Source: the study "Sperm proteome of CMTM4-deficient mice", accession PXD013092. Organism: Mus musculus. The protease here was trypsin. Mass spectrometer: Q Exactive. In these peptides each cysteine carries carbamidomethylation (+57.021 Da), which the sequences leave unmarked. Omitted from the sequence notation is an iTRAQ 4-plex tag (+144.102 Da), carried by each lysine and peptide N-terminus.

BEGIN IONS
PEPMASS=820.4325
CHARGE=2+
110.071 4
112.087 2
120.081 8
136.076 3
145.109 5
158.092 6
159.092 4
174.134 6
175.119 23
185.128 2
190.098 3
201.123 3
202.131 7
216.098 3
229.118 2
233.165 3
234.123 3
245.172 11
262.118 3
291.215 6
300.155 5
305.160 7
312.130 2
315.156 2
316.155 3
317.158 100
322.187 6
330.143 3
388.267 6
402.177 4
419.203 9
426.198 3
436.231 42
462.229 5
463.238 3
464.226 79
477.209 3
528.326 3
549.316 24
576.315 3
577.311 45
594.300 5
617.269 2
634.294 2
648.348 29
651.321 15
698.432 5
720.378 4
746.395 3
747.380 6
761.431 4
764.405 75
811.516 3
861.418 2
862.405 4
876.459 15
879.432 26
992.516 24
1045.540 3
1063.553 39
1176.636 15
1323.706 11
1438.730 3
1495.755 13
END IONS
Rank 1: GDFLALDLGGTNFR
Chance of being right: 99%
Other contenders: none in contention
PTMs: only the fixed ones; Calculated mass: 1638.8488 Da; Mass error: +1.0 ppm; Stretches of unproven order: G10-T11
Peaks accounted for: 112.087 imm. R-NH3, 120.081 imm. F, 145.109 intact tag, 158.092 y1-NH3, 174.134 a1, 175.119 y1, 185.128 internal-LA, 201.123 internal-LD-CO, 202.131 b1, 216.098 internal-TN, 229.118 internal-LD, 234.123 internal-NF-CO, 262.118 internal-NF, 300.155 internal-ALD, 305.160 y2-NH3, 317.158 b2, 322.187 y2, 330.143 internal-GGTN, 419.203 y3-NH3, 436.231 y3, 464.226 b3, 549.316 a4, 577.311 b4, 594.300 y5, 634.294 y6-NH3, 648.348 b5, 651.321 y6, 746.395 y7-H2O, 747.380 y7-NH3, 761.431 b6, 764.405 y7, 861.418 y8-H2O, 862.405 y8-NH3, 876.459 b7, 879.432 y8, 992.516 y9, 1045.540 y10-H2O, 1063.553 y10, 1176.636 y11, 1323.706 y12, 1438.730 y13